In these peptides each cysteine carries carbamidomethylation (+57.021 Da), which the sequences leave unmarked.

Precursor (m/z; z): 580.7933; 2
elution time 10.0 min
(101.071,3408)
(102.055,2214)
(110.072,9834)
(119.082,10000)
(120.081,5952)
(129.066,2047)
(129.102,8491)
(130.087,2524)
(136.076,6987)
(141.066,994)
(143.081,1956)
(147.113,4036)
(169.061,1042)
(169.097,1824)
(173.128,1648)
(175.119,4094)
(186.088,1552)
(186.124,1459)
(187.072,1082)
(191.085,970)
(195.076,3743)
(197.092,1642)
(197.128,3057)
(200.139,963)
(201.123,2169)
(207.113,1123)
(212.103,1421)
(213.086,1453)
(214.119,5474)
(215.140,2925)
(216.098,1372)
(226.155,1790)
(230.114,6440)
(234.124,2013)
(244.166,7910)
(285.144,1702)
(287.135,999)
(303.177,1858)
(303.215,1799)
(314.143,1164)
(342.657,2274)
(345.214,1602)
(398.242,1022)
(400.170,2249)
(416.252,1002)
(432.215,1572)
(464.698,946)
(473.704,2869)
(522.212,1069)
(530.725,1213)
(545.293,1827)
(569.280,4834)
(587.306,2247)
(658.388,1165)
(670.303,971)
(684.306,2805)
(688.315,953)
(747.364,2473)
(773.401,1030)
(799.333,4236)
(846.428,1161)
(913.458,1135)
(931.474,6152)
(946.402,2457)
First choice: TQGTDIEATPK (confidence 0.99)
Mods: none | Elemental formula: C48H81N13O20 | Monoisotopic mass: 1159.5721 Da | Error: -0.0 ppm | Bond coverage: 8 of 10 | Source protein: Transmembrane 9 superfamily member 1 (EMP70, P32802) | Measured neutral mass: 1159.572 Da | Residues whose order the peaks leave open: T1-Q2, D5-I6
Identified fragments: immonium Q 101.071, immonium E 102.055, y1-H2O 129.102, y1-NH3 130.087, y1 147.113, b2-H2O 212.103, b2-NH3 213.086, y2-H2O 226.155, b2 230.114, y2 244.166, b3 287.135, y3 345.214, y4-H2O 398.242, y4 416.252, y5 545.293, y7 773.401, y9-H2O 913.458, y9 931.474

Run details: Organism of origin: Saccharomyces cerevisiae. Recorded for this sample: material: affinity-purified protein complexes from cell lysate; medium: YPD rich medium; time: grown to OD600 1.0; extract: anti-FLAG or IgG bead affinity purification, on-bead trypsin digest. Proteins were subjected to digestion with trypsin. Instrument = Q Exactive HF; fragmentation = HCD.